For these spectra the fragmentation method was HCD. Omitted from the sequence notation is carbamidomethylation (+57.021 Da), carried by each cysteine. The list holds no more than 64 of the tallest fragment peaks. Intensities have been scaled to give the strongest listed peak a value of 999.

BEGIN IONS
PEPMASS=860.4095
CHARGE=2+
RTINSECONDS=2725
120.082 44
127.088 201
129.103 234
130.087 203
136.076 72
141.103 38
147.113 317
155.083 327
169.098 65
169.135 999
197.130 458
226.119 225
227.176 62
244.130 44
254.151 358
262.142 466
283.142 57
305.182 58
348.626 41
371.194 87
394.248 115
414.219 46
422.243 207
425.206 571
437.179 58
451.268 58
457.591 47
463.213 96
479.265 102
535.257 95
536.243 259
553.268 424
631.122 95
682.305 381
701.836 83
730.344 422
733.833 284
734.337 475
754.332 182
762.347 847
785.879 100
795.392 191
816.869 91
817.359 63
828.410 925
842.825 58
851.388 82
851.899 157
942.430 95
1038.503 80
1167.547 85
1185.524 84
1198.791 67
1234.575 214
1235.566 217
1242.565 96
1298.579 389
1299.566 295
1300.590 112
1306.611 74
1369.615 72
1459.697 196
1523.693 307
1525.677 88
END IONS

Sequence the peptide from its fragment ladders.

The precursor appears at m/z 860.4095 with charge 2+; its neutral mass is 1718.804 Da.

From a start of water plus a proton (19.018), the y ions read from the C-terminal end:
y1 147.113: +128.095 = K
y2 262.142: +115.029 = D
y3 425.206: +163.064 = Y
y4 553.268: +128.062 = Q
y5 682.305: +129.037 = E
y6 795.392: +113.087 = L/I
y7 942.430: +147.038 = M(+15.99)
y? 1298.579: +356.149 = an unread stretch
y? 1369.615: +71.036 = A
y? 1523.693: +154.078 = a mass that would fit G + P
Gap from the last y ion to MH+: 196.12 = a mass that would fit P + V

The b ladder begins at 1.007 (a proton) and is read from the N-terminus:
b2 197.130: +196.123 = a mass that would fit P + V
b3 254.151: +57.021 = G
b5 422.243: +168.092 = a mass that would fit A + P
b6 479.265: +57.022 = G
b? 1038.503: +559.238 = an unread stretch
b? 1167.547: +129.044 = E

b 254.151 plus y 1369.615 differs from the neutral mass plus two protons by 97.05 = P
b 479.265 plus y 942.430 differs from the neutral mass plus two protons by 299.12 = an unread stretch

Putting the steps together: [196.123]GPAG[299.12]M(+15.99)LEQYDK. This is not a full sequence. L is written for L/I.

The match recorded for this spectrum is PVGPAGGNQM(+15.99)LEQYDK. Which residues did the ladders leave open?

- PV: calculated 196.121, observed 196.123
- GNQ: calculated 299.123, observed 299.12
The peptide's calculated mass is 1718.793 Da.

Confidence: 99%
Identified fragments: 127.088 (GP-CO internal), 129.103 (y1-H2O), 130.087 (y1-NH3), 136.076 (imm Y), 141.103 (PA-CO internal), 147.113 (y1), 155.083 (GP internal), 169.098 (PA internal), 169.135 (a2), 197.130 (b2), 226.119 (GPA internal), 244.130 (y2-H2O), 254.151 (b3), 262.142 (y2), 283.142 (GPAG internal), 371.194 (LEQ internal), 394.248 (a5), 422.243 (b5), 425.206 (y3), 451.268 (a6), 479.265 (b6), 535.257 (y4-H2O), 536.243 (y4-NH3), 553.268 (y4), 682.305 (y5), 701.836 (y13-CH4SO^2), 730.344 (y14-CH4SO^2), 733.833 (y13^2), 734.337 (y13^2 M+1), 762.347 (y14^2), 795.392 (y6), 828.410 (prec-CH4SO^2), 851.899 (prec-NH3^2), 942.430 (y7), 1038.503 (b11), 1167.547 (b12), 1234.575 (y11-CH4SO), 1298.579 (y11), 1369.615 (y12), 1459.697 (y14-CH4SO), 1523.693 (y14)